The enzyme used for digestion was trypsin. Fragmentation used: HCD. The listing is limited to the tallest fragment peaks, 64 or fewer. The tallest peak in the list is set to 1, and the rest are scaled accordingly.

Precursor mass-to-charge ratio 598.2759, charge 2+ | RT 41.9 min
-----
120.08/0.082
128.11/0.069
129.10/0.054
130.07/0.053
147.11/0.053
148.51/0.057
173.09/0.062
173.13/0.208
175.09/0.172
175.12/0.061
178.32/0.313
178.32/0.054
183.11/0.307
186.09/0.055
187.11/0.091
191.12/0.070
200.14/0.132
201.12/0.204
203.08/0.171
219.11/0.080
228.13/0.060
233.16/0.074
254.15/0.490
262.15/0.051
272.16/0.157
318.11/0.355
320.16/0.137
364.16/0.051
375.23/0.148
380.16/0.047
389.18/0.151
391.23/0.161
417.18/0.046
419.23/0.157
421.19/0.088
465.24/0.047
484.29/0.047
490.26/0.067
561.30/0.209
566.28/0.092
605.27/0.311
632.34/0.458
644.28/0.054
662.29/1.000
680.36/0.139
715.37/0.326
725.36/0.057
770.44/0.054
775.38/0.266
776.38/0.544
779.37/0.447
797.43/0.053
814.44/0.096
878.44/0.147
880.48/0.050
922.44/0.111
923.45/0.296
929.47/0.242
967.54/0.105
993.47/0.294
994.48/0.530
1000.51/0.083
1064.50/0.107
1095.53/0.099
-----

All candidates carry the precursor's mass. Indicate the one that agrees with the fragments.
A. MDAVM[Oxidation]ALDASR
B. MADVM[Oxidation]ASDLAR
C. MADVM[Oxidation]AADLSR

C

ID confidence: 99%
Assignments: 632.34 -> y6, 779.37 -> y7, 318.11 -> b3, 715.37 -> y7-CH4SO, 993.47 -> y9, 929.47 -> y9-CH4SO, 561.30 -> y5, 175.09 -> a2, 203.08 -> b2, 389.18 -> a4, 375.23 -> y3, 878.44 -> y8, 1064.50 -> y10, 814.44 -> y8-CH4SO, 566.28 -> parent-CH4SO++, 1000.51 -> y10-CH4SO, 490.26 -> y4, 175.12 -> y1, 262.15 -> y2, 417.18 -> b4